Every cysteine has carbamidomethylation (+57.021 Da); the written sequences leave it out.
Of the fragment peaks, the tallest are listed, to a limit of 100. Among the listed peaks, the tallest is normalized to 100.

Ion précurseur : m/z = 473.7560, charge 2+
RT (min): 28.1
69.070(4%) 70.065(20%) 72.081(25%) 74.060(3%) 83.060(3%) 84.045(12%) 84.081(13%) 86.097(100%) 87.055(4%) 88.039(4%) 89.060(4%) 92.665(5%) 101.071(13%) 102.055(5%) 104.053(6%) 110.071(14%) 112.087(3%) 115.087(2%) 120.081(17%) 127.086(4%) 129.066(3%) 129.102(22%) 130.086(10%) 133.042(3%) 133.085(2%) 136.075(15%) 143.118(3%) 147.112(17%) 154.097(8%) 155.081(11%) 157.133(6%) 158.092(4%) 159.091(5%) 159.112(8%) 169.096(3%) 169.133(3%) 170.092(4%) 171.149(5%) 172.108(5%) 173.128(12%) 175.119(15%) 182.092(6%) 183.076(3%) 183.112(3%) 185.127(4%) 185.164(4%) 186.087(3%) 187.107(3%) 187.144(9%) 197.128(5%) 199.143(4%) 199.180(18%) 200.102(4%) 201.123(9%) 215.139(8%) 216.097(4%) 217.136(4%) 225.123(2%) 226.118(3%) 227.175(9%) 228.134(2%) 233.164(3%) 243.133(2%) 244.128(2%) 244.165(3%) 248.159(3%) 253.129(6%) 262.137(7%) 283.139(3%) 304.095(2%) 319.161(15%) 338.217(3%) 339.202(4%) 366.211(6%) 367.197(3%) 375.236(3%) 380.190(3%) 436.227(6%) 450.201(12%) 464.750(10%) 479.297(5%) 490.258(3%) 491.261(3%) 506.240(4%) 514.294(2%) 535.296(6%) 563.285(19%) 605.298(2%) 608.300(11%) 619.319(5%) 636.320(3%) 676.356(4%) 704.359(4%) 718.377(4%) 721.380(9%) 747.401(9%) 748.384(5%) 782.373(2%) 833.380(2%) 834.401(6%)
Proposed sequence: QAAILMGDK - 0.99
Modified residues: none; Chemical formula: C40H71N11O13S; Mass error: +2.2 ppm; Explained intensity: 42%; Cleavages seen: 6 of 8; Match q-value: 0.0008; Observed mass: 945.497 Da; Specificity: one end was not made by the enzyme; Stretches of unproven order: Q1-A2, A3-I4
Ion assignments:
mz,ion
86.097,imm L/I
129.102,y1-H2O
563.285,y5
147.112,y1
319.161,y3
101.071,a1
84.081,imm K-NH3
450.201,y4
84.045,imm Q-NH3
464.750,p-H2O++
130.086,y1-NH3
747.401,y7
262.137,y2
104.053,imm M
253.129,b3-H2O
182.092,b2-H2O
366.211,b4-H2O
479.297,b5-H2O
172.108,a2
88.039,imm D
200.102,b2
367.197,b4-NH3
183.076,b2-NH3
304.095,internal MGD
244.128,y2-H2O

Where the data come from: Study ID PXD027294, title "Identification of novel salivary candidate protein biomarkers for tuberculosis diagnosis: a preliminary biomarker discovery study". Sample from Homo sapiens. Salivary proteins methanol/chloroform precipitated, FASP trypsin digestion, C18 desalting; nanoLC C18 (60 min 6-40% acetonitrile gradient) on Q Exactive Orbitrap, top-10 data-dependent acquisition, positive mode. Sample details: material: saliva. Enzyme: trypsin. Run on Q Exactive, fragmented with HCD.